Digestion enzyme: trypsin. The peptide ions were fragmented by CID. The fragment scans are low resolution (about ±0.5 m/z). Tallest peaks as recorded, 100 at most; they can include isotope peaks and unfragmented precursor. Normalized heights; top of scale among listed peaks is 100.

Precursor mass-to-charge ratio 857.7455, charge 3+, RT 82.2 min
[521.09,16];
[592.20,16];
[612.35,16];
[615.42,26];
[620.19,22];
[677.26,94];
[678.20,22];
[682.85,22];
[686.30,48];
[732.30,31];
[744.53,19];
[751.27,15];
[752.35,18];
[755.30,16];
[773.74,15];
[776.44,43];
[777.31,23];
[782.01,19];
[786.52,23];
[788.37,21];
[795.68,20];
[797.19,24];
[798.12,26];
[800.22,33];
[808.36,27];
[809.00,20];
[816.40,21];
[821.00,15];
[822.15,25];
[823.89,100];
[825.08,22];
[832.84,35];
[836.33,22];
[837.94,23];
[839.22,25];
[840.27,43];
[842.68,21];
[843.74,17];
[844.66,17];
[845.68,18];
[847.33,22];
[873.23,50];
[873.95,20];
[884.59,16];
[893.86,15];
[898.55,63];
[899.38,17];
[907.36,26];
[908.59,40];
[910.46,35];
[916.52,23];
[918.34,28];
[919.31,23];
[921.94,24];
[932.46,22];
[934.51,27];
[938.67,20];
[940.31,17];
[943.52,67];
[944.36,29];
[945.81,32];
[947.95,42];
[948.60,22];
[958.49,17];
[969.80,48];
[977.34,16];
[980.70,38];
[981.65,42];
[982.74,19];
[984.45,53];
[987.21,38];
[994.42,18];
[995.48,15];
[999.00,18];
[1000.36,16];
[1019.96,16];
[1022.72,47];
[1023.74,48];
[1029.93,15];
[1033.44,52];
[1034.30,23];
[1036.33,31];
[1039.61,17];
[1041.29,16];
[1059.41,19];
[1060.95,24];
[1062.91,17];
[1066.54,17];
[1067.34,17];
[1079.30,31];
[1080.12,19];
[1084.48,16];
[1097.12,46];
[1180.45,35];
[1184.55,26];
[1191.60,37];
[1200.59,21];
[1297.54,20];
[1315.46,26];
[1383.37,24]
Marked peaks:
ion	m/z
y5	620.19
y6	677.26
y7	776.44
y8	907.36
y10	1079.30
y18++	943.52
b12	1200.59
b16++	832.84
b17++	898.55
b18++	947.95
b21++	1097.12
b16-H2O++	823.89
b6 or y12++	686.30
y6 M+1	678.20
y7 M+1	777.31
y10 M+1	1080.12
Candidates:
- LMLQSISPSDAGEYTAMVGQLECK - 0.90
Mass error: +3.1 ppm; Intensity explained: 25%; Bond coverage: 8 of 23; Observed mass: 2570.215 Da